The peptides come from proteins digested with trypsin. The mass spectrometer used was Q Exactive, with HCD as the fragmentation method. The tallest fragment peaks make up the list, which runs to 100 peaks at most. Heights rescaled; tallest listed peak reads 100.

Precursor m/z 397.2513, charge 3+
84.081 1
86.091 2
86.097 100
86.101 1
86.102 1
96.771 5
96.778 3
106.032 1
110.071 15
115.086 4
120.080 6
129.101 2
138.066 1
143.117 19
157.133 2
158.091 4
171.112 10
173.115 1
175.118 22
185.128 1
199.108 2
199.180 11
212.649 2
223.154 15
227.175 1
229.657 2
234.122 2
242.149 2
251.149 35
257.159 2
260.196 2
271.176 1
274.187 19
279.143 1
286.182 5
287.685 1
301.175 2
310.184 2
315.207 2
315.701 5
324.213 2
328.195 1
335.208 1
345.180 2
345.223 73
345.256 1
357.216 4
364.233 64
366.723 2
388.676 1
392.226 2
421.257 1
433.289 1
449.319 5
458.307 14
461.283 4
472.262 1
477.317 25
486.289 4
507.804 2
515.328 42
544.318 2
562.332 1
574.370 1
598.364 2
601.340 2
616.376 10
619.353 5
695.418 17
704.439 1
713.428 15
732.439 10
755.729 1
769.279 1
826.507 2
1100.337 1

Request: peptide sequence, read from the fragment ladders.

Converting the precursor at m/z 397.2513 (3+) to neutral mass gives 1188.732 Da.

y series | from C-terminus | start H2O + H+ (19.018):
y1 175.118: +156.100 = R
y2 274.187: +99.069 = V
y3 345.223: +71.036 = A
y4 458.307: +113.084 = L/I
y5 515.328: +57.021 = G
y6 616.376: +101.048 = T
y7 713.428: +97.052 = P
y8 826.507: +113.079 = L/I
Gap between the last y ion and the whole peptide (MH+): 363.23 = an open gap

The b ladder begins at 1.007 (a proton) and is read from the N-terminus:
b2 227.175: +226.168 = possibly L/I + L/I
b3 364.233: +137.058 = H
b4 477.317: +113.084 = L/I
b5 574.370: +97.053 = P
b7 732.439: +158.069 = possibly A + S, or G + T

From these steps alone: [226.168 Da]HLPTGLAVR. L = Leu or Ile.

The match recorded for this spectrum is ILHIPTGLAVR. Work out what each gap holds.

226.168 = IL (calculated 226.168)
Calculated mass 1188.734 Da; observed 1188.732 Da.

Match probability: 99%
Interpreted peaks: {"imm(L/I)": 86.097, "imm(H)": 110.071, "int. GL-28": 143.117, "int. LA-28": 157.133, "y(1)-17": 158.091, "int. GL": 171.112, "y(3)^2": 173.115, "y(1)": 175.118, "int. LA": 185.128, "int. PT": 199.108, "a(2)": 199.180, "int. LH-28": 223.154, "b(2)": 227.175, "y(4)^2": 229.657, "int. GLA": 242.149, "int. LH": 251.149, "y(2)-17": 257.159, "y(2)": 274.187, "b(5)^2": 287.685, "y(3)-17": 328.195, "y(3)": 345.223, "y(7)^2": 357.216, "b(3)": 364.233, "b(7)^2": 366.723, "a(4)": 449.319, "y(4)": 458.307, "int. LHIP": 461.283, "b(4)": 477.317, "y(5)": 515.328, "b(5)": 574.370, "y(6)-18": 598.364, "y(6)": 616.376, "y(7)-18": 695.418, "a(7)": 704.439, "y(7)": 713.428, "b(7)": 732.439, "y(8)": 826.507}